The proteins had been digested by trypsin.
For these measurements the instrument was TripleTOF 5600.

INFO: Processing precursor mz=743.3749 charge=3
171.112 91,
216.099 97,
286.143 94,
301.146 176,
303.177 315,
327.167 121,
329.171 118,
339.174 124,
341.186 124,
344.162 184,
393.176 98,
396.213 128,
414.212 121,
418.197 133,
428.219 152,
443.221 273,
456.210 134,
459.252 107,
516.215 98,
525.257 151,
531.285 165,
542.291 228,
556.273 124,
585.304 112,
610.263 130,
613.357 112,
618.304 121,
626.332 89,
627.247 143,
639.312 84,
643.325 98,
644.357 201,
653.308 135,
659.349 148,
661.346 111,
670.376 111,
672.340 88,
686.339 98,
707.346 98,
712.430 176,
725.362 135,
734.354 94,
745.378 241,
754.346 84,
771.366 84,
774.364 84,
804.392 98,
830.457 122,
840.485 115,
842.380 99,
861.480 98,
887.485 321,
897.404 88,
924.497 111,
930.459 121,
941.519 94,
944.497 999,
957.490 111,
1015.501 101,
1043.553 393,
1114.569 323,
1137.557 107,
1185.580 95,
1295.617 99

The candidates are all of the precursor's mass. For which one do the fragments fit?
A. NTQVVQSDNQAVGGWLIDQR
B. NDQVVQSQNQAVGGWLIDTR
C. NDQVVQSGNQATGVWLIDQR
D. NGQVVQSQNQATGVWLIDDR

A; NTQVVQSDNQAVGGWLIDQR. The b and y ions that match come to 11 for A, 3 for B, 6 for C and 1 for D.

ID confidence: 0.99
What each peak is: 944.50 = y_8, 1043.55 = y_9, 887.49 = y_7, 303.18 = y_2, 443.22 = b_4, 542.29 = b_5, 344.16 = b_3, 531.29 = y_4, 525.26 = b_5-NH3, 418.20 = y_3, 830.46 = y_6, 414.21 = int(GGWL), 216.10 = b_2, 771.37 = y_14-NH3²⁺